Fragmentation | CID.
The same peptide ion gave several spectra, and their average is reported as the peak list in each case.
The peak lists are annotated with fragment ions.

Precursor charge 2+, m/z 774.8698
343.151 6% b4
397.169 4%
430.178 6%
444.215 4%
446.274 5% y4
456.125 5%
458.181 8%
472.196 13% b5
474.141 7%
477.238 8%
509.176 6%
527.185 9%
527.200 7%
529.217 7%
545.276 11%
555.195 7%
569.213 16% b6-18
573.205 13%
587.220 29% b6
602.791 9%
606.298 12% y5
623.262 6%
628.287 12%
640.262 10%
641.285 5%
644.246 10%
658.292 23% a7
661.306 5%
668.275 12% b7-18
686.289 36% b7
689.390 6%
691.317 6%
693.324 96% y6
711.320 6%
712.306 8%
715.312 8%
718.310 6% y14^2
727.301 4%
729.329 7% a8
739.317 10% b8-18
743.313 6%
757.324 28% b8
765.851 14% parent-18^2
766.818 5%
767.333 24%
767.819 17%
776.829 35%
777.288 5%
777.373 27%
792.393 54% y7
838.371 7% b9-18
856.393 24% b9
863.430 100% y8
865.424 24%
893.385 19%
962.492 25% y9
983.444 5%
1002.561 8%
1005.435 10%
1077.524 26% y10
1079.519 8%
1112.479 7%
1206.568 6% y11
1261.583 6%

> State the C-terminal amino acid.
R = arginine.

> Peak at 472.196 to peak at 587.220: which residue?
The spacing comes out at 115.024. That corresponds to aspartate (D), residue mass 115.027.

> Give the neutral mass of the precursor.
Taking the proton mass 1.00728 off the m/z and then multiplying by 2 gives 1547.725 Da.

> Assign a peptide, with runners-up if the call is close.
1. LDGGEDVAVSC(+57.02)SALR - 99%

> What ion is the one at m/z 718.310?
The annotation at m/z 718.310 is y14^2, which stands for the last 14 residues (DGGEDVAVSCSALR), charge 2+.